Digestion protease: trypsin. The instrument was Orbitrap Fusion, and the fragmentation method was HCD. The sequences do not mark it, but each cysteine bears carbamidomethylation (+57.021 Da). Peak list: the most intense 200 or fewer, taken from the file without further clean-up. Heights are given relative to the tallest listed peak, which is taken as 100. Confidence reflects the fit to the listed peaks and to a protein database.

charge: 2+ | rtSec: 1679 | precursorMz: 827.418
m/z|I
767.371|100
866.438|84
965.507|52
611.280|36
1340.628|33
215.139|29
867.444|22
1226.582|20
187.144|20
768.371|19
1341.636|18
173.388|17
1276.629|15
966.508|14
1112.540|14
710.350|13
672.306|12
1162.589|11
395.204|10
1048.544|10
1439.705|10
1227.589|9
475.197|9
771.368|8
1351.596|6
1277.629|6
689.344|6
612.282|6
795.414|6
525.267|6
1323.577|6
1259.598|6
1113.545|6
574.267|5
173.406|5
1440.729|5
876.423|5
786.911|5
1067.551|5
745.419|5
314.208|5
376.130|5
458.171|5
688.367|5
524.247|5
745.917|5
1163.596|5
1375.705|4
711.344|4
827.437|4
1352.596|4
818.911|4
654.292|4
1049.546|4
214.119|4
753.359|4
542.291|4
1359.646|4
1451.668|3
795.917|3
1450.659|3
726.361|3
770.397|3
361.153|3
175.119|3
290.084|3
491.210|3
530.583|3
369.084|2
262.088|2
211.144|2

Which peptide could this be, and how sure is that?
TLVNNM[Oxidation]VVGVSEGYR
P(correct): 99%
Alternative assignments: none

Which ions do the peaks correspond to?
| m/z | ion |
|---|---|
| 175.119 | y1 |
| 395.204 | y3 |
| 524.247 | y4 |
| 611.280 | y5 |
| 710.350 | y6 |
| 767.371 | y7 |
| 866.438 | y8 |
| 965.507 | y9 |
| 1112.540 | y10 |
| 1226.582 | y11 |
| 1340.628 | y12 |
| 1439.705 | y13 |
| 215.139 | b2 |
| 314.208 | b3 |
| 542.291 | b5 |
| 1048.544 | y10-CH4SO |
| 1162.589 | y11-CH4SO |
| 1276.629 | y12-CH4SO |
| 1375.705 | y13-CH4SO |
| 711.344 | y13-H2O++ |
| 525.267 | b5-NH3 |
| 672.306 | b6-NH3 |
| 770.397 | b7-H2O |
| 771.368 | b7-NH3 |
| 187.144 | a2 |
| 795.414 | precursor-CH4SO++ |
| 818.911 | precursor-NH3++ |
| 214.119 | int. VN |
| 262.088 | int. NM[Oxidation] |
| 361.153 | int. NM[Oxidation]V |
| 376.130 | int. NNM[Oxidation] |
| 475.197 | int. VNNM[Oxidation] |
| 612.282 | y5 iso1 |
| 768.371 | y7 iso1 |
| 795.917 | precursor-CH4SO++ iso1 |
| 867.444 | y8 iso1 |
| 966.508 | y9 iso1 |
| 1049.546 | y10-CH4SO iso1 |
| 1113.545 | y10 iso1 |
| 1163.596 | y11-CH4SO iso1 |
| 1227.589 | y11 iso1 |
| 1277.629 | y12-CH4SO iso1 |
| 1341.636 | y12 iso1 |

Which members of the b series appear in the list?
b2, b3 and b5.

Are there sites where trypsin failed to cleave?
Zero missed sites.

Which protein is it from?
Large ribosomal subunit protein uL6 (rplF, A0A0D8FYR3), residues 70 to 84.